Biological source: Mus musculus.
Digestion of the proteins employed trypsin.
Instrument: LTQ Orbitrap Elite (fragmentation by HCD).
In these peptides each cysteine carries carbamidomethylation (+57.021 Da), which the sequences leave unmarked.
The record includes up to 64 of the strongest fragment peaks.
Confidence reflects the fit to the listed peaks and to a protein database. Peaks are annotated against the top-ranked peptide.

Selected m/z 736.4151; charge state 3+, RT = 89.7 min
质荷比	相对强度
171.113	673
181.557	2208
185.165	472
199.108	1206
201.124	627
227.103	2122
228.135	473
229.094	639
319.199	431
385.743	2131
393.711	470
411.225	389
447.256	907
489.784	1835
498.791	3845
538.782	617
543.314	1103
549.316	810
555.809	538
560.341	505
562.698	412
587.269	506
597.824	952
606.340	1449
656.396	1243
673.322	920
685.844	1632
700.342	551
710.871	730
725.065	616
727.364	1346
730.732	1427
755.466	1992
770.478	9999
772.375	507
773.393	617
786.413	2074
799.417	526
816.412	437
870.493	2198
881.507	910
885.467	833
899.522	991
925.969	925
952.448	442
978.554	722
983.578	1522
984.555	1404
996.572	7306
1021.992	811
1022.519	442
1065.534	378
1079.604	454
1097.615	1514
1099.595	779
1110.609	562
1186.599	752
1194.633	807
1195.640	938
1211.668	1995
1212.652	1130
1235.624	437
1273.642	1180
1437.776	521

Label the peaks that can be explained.
319.199 y3; 447.256 y4; 560.341 y5; 770.478 y7; 385.743 y7^2; 899.522 y8; 996.572 y9; 498.791 y9^2; 1110.609 y10; 555.809 y10^2; 201.124 b2; 543.314 b5; 656.396 b6; 755.466 b7; 870.493 b8; 983.578 b9; 1097.615 b10; 549.316 b10^2; 1211.668 b11; 606.340 b11^2; 1437.776 b13; 881.507 y8-H2O; 978.554 y9-H2O; 489.784 y9-H2O^2; 1079.604 b10-H2O; 1194.633 b11-NH3; 597.824 b11-NH3^2; 710.871 b13-NH3^2; 730.732 precursor-NH3^3; 227.103 internal PE; 228.135 internal IN; 229.094 internal NN; 1195.640 b11-NH3 iso1

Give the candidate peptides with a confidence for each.
ISDKVLVDINNPEPLIQTAK (confidence 0.99)
Likely also present: TPSSDVLVFDYTK (2+, m/z 736.37): 199.108 b2; 411.225 y3; 587.269 b6; 673.322 y5; 799.417 b8; 885.467 y7; 1186.599 y10